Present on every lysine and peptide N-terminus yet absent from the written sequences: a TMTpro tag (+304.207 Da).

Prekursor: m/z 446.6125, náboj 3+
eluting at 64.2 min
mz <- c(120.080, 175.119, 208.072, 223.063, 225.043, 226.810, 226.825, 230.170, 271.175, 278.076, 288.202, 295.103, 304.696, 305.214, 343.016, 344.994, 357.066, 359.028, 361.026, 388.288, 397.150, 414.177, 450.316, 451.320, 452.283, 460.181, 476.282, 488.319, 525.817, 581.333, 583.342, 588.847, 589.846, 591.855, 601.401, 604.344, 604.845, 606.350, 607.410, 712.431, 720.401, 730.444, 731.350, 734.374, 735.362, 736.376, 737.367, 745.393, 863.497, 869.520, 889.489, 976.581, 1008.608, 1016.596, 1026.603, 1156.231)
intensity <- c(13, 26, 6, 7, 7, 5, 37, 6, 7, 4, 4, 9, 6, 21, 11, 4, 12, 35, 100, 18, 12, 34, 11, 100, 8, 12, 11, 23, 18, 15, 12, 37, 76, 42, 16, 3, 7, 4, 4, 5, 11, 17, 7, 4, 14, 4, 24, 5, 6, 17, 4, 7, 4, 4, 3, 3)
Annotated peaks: [(175.119, "y1 +R"), (288.202, "y2 +L"), (488.319, "y4 +TV"), (601.401, "y5 +L"), (730.444, "y6 +E"), (452.283, "b1 +F"), (304.696, "b2++ +R"), (476.282, "b5++ +ELT"), (525.817, "b6++ +V"), (271.175, "y2-NH3"), (712.431, "y6-H2O"), (869.520, "y7-NH3"), (720.401, "b3-NH3"), (120.080, "imm. F"), (305.214, "tag ion")]
Best match: FRELTVLR 99%
Formula: C55[13C]7H105N15[15N]2O15 | Monoisotopic mass: 1336.8152 Da | Backbone bonds with an ion: 7 of 7 | Observed mass: 1336.816 Da

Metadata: The proteins were cleaved with trypsin. Instrument used: Orbitrap Fusion Lumos.